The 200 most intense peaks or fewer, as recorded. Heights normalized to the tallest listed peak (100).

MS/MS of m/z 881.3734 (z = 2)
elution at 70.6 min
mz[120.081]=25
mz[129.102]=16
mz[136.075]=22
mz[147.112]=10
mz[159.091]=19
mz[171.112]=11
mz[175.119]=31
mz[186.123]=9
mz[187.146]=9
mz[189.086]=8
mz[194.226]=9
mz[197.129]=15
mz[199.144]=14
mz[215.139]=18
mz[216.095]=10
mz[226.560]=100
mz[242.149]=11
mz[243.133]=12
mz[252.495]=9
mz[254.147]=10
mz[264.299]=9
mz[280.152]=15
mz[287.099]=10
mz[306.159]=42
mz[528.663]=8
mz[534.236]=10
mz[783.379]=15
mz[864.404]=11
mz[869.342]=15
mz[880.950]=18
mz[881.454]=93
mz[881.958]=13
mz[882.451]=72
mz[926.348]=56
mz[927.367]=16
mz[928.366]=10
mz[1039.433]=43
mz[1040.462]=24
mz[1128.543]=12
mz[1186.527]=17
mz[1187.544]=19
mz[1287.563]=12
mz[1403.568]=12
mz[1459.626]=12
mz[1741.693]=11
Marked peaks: 120.081 imm(F) | 175.119 y1 | 189.086 b2 | 287.099 internal-NGD | 306.159 y2 | 869.342 y7 | 926.348 y8 | 1039.433 y9 | 1186.527 y10 | 1287.563 y11 | 1459.626 y13
Rank 1: STNGDTFLGGEDFDMR [very strong, 99%]
PTMs: none; Chemical formula: C73H108N20O29S; Monoisotopic mass: 1760.7312 Da; Mass error: +0.6 ppm; Share of listed intensity explained: 29%; Bonds covered: 9 of 15; Observed mass: 1760.732 Da; Order taken from the database: S1-T2, G4-D5, G10-D14

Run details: Experimental condition: material: tomb wall material. The digest was prepared with trypsin. Acquisition details: instrument Orbitrap Exploris 480, fragmentation HCD.